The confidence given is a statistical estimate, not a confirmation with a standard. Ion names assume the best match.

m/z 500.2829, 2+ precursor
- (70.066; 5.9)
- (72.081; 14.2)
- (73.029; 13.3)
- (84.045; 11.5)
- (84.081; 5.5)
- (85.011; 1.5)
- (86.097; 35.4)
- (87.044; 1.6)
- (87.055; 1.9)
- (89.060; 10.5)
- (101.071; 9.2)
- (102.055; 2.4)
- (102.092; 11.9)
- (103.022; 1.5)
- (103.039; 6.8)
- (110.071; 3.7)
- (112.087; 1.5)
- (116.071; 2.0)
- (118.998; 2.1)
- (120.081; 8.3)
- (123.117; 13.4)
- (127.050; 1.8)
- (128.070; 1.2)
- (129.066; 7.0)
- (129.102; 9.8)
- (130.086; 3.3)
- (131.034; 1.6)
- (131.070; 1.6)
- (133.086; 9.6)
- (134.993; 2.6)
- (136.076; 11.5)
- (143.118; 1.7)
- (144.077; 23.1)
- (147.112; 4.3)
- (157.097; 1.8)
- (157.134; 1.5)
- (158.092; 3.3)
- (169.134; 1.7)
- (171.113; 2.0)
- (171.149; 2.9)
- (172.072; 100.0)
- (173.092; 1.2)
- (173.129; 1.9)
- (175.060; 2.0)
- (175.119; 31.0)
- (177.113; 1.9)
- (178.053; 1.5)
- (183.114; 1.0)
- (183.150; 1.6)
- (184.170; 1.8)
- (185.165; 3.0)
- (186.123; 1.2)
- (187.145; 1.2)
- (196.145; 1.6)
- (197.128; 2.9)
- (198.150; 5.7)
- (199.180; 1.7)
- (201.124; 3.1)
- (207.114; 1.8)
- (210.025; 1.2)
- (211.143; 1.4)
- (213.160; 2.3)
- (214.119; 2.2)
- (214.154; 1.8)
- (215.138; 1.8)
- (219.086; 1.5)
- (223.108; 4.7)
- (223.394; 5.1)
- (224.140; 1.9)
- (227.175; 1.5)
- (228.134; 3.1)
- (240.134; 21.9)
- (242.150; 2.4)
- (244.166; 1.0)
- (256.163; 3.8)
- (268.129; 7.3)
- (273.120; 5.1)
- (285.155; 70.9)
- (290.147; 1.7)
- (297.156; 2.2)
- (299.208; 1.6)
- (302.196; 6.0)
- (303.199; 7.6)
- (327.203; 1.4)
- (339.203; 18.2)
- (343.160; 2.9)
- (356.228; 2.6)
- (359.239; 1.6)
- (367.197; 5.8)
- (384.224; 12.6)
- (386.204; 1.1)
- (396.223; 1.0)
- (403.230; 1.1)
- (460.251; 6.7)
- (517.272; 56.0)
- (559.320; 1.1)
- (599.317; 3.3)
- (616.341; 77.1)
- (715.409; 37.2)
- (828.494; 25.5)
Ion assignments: 172.07 = b1 | 616.34 = y6 | 285.16 = b2 | 517.27 = y5 | 715.41 = y7 | 86.10 = imm(L/I) | 175.12 = y1 | 828.49 = y8 | 144.08 = a1 | 72.08 = imm(V) | 384.22 = b3 | 84.05 = imm(Q-NH3) | 129.10 = int(VG-CO) | 101.07 = imm(Q) | 268.13 = b2-NH3 | 460.25 = y4 | 367.20 = b3-NH3 | 273.12 = y2-NH3 | 256.16 = int(VVG) | 158.09 = y1-NH3 | 599.32 = y6-NH3 | 228.13 = int(GGL) | 185.17 = int(LV-CO) | 343.16 = int(GGLD) | 356.23 = a3 | 213.16 = int(LV) | 214.12 = int(VGG) | 171.11 = int(GL) | 157.10 = int(VG) | 143.12 = int(GL-CO) | 290.15 = y2 | 112.09 = imm(R-NH3) | 327.20 = int(VGGL) | 403.23 = y3 | 386.20 = y3-NH3
Top hit: [Carbamyl]-QLVVGGLDR
Match confidence: 90%
Close rivals: nothing close
Chemical formula: C42H74N14O14; Share of listed intensity explained: 69%; Bond coverage: 8 of 8; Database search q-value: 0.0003; Species: Saccharomyces cerevisiae; Order not fixed by the main ion series: none

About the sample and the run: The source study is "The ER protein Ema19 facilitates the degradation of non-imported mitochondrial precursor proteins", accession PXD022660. Organisms in this study: Chlamydomonas reinhardtii and Saccharomyces cerevisiae. Sample conditions: material: cell lysate; medium: full medium with 2% glucose; extract: GFP-Trap co-immunoprecipitation, on-bead tryptic digest. The protease here was trypsin. The instrument used was Q Exactive HF. Processing: isotope clusters collapsed and converted to charge 1; other peaks left as measured.